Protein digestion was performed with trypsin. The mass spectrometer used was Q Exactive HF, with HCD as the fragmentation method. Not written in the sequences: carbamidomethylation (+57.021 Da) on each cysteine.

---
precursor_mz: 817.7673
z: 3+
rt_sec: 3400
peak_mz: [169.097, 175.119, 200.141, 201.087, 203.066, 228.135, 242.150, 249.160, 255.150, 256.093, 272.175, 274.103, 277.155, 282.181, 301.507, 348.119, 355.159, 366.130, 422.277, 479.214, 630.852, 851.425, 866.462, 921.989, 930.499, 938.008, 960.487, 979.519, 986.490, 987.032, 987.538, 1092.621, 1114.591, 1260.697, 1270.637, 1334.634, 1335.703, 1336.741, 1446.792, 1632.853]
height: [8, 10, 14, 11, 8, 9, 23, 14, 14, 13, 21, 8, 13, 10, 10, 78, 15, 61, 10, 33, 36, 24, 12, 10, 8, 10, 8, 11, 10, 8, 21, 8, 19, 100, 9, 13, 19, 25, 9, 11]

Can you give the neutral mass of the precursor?
Evaluating 3 × (m/z − 1.00728) gives 2450.280 Da.

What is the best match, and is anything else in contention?
* DSYLLQVADSVPALKGNEEFKK - confident

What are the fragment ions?
mz,ion
169.097,int PA
200.141,int QV-CO
203.066,b2
228.135,int QV
242.150,int LQ
249.160,int YL-CO
256.093,int ADS-H2O
274.103,int ADS
277.155,int YL
282.181,int PAL
348.119,b3-H2O
366.130,b3
422.277,y3
479.214,b4
630.852,y11²⁺
851.425,y7
866.462,y16²⁺
921.989,y17-NH3²⁺
930.499,y17²⁺
979.519,y8
987.032,y18²⁺
1260.697,y11
1270.637,b12-H2O
1446.792,y13
1632.853,y15

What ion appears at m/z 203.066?
The peak at m/z 203.066 belongs to b2, i.e. the first 2 residues (DS), charge 1+.

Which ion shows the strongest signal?
m/z 1260.697, ion y11, the last 11 residues (PALKGNEEFKK), charge 1+.

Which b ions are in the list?
b2, b3 and b4.

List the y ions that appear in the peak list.
y3, y7, y8, y11, y13, y15, y16, y17 and y18.